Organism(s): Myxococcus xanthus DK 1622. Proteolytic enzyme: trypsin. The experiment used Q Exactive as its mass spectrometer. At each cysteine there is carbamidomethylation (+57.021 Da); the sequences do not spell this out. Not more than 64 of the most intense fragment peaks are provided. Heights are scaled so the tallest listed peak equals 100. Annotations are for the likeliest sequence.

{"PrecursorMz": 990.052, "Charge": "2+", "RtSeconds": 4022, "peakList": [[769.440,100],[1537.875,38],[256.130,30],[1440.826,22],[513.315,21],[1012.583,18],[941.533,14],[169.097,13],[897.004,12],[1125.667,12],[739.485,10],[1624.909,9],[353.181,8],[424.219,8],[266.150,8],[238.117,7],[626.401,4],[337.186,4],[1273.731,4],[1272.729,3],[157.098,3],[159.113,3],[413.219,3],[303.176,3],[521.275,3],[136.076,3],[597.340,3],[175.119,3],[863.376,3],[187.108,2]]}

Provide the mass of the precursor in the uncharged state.
M = (m/z − 1.00728) × 2 = 1978.089 Da.

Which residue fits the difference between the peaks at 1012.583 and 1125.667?
The peaks are 113.084 apart, matching leucine or isoleucine (L/I) with residue mass 113.084.

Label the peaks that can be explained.
175.119 y1+, 303.176 y3+, 513.315 y5+, 626.401 y6+, 739.485 y7+, 941.533 y9+, 1012.583 y10+, 1125.667 y11+, 1272.729 y12+, 1440.826 y14+, 1537.875 y15+, 769.440 y15++, 1624.909 y16+, 897.004 y18++, 187.108 b2+, 169.097 b2-H2O+, 266.150 b3-H2O+, 337.186 b4-H2O+, 424.219 b5-H2O+, 521.275 b6-H2O+, 159.113 a2+, 238.117 int(PAS-H2O), 256.130 int(PAS), 353.181 int(PASP), 413.219 int(PPAF), 597.340 int(PPAFLA), 1273.731 y12+ 13C

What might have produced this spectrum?
1. SVPASPPAFLASDILPLGAR: very high, 99%

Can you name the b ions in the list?
b2.